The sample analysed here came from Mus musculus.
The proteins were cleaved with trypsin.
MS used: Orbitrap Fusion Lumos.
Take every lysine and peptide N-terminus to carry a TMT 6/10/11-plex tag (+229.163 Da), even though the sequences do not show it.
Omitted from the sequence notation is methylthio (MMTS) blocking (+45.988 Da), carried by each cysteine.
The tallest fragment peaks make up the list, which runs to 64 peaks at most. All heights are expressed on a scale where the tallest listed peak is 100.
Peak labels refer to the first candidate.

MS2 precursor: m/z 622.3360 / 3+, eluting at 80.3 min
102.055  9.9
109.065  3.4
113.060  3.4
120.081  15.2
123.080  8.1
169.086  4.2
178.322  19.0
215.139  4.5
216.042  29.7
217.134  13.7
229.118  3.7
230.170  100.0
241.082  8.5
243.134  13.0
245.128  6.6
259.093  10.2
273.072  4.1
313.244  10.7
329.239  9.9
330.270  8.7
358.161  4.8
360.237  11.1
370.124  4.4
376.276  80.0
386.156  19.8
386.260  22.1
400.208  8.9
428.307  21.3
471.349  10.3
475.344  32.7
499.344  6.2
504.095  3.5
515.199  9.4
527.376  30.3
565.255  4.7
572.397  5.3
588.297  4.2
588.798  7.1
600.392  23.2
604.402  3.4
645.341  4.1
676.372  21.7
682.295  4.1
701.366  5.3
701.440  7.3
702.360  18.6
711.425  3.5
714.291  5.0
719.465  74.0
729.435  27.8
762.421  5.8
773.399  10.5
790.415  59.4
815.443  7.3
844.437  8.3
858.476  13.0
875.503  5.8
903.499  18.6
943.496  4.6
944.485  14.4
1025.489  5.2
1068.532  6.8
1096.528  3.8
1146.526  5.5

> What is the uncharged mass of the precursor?
1863.986 Da [(m/z − 1.00728) × 3].

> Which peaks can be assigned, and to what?
376.276 is y(1) +K | 475.344 is y(2) +V | 719.465 is y(4) +PF | 360.237 is y(4)(2+) | 329.239 is b(1) +V | 428.307 is b(2) +V | 527.376 is b(3) +V | 676.372 is b(4) +C | 790.415 is b(5) +N | 903.499 is b(6) +L | 1146.526 is b(7) +Y(ph) | 604.402 is y(3)-H2O | 762.421 is a(5) | 875.503 is a(6) | 217.134 is internal PF-CO | 245.128 is internal PF | 120.081 is imm F | 216.042 is imm Y(ph) | 230.170 is whole tag

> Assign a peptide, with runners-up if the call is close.
VVVCNLY(ph)PFVK - very high, 99%

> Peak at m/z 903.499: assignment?
Identity of m/z 903.499: b(6) - the first 6 residues (VVVCNL), charge 1+.